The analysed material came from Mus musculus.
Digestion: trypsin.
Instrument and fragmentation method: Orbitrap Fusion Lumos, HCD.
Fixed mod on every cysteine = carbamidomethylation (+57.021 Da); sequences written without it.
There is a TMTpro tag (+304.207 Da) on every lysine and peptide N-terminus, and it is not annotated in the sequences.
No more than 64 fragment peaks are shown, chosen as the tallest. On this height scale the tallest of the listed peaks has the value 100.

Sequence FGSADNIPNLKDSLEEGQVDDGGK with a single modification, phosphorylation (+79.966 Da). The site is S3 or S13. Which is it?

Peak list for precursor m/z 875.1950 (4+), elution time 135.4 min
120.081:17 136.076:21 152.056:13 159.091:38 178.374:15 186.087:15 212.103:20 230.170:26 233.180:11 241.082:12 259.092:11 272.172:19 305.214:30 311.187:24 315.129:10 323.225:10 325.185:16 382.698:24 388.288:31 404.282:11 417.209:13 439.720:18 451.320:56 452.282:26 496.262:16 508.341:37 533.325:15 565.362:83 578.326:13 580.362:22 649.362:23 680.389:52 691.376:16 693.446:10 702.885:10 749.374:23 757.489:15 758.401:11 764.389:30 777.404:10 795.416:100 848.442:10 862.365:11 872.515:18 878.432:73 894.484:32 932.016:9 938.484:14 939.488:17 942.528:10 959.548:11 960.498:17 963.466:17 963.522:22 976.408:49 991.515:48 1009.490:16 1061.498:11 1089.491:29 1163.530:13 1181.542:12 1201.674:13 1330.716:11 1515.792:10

FGS(+79.97)ADNIPNLKDSLEEGQVDDGGK, with S3 as the site. Take b5 at 862.365, b6 at 976.408 and b7 at 1089.491: this evidence fits S3 and not S13.

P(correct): 0.99
Peak annotations: 120.081 F immonium | 186.087 GQ internal | 212.103 PN internal | 241.082 EE-H2O internal | 259.092 EE internal | 305.214 tag ion | 315.129 EGQ internal | 325.185 NIP internal | 451.320 y1 | 452.282 b1 | 508.341 y2 | 565.362 y3 | 578.326 b3-H3PO4 | 649.362 b4-H3PO4 | 680.389 y4 | 757.489 PNLK internal | 764.389 b5-H3PO4 | 777.404 y5-H2O | 795.416 y5 | 862.365 b5 | 872.515 PNLKD internal | 878.432 b6-H3PO4 | 894.484 y6 | 932.016 b12-H3PO4++ | 959.548 PNLKDS internal | 976.408 b6 | 991.515 b7-H3PO4 | 1061.498 a7 | 1089.491 b7